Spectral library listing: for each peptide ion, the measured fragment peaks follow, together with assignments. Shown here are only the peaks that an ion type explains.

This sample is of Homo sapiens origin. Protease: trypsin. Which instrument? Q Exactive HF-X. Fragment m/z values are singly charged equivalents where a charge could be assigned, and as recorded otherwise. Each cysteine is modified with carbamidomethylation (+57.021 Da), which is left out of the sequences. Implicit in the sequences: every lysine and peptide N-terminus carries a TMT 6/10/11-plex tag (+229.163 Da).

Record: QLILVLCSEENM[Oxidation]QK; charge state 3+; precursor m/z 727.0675
```text
101.071		7 immonium Q
102.055		8 immonium E
133.043		10 immonium C(cam)
230.171		100 cleaved tag
358.230		13 b1
376.277		37 y1
471.315		19 b2
487.309		8 y2-17
504.337		17 y2
584.399		34 b3
587.374		5 y3-64
697.483		46 b4
701.418		6 y4-64
796.552		29 b5
830.459		6 y5-64
909.636		8 b6
```
Match confidence: high, 99%

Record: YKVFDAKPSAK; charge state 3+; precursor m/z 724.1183
```text
136.076		1 immonium Y
230.171		24 cleaved tag
376.277		5 y1
393.235		2 b1
429.303		2 y2-18
447.314		3 y2
534.347		1 y3
631.400		17 y4
750.494		3 b2
821.568		1 a3
849.564		2 b3
1059.696		20 y6
1111.659		15 b5
1182.696		2 b6
1511.959		4 a7
1539.956		8 b7
2170.351		100 p
```
Match confidence: high, 99%